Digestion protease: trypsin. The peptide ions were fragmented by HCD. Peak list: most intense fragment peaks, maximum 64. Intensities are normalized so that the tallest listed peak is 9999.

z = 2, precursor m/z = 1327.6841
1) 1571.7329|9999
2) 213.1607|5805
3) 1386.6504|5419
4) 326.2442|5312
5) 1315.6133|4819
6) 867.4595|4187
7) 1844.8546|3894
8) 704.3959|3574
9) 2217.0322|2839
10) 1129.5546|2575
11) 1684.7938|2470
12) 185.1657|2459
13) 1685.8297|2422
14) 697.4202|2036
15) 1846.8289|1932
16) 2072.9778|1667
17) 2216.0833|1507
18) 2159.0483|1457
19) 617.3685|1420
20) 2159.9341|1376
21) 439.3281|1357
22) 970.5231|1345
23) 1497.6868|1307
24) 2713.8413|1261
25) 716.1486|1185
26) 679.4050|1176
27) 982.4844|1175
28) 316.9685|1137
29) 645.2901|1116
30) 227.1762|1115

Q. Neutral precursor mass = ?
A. 2653.354 Da, the result of (m/z minus 1.00728) times 2.

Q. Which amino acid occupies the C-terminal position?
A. Lysine, i.e. K.

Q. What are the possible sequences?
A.
1. VLLLGSGGLC[Carbamidomethyl]IGQAGEFDYSGTQAIK [0.99]

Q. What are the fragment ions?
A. 185.1657 -> a2, 213.1607 -> b2, 227.1762 -> internal-LL, 326.2442 -> b3, 439.3281 -> b4, 617.3685 -> y6, 679.4050 -> b8-H2O, 697.4202 -> b8, 704.3959 -> y7, 867.4595 -> y8, 970.5231 -> b10, 982.4844 -> y9, 1129.5546 -> y10, 1315.6133 -> y12, 1386.6504 -> y13, 1497.6868 -> y14-NH3, 1571.7329 -> y15, 1684.7938 -> y16, 1844.8546 -> y17

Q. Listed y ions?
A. y6, y7, y8, y9, y10, y12, y13, y15, y16 and y17.

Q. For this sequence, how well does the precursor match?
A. Since the calculated m/z is 1327.6784, the error works out to +4.3 ppm.

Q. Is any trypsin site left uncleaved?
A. No missed sites.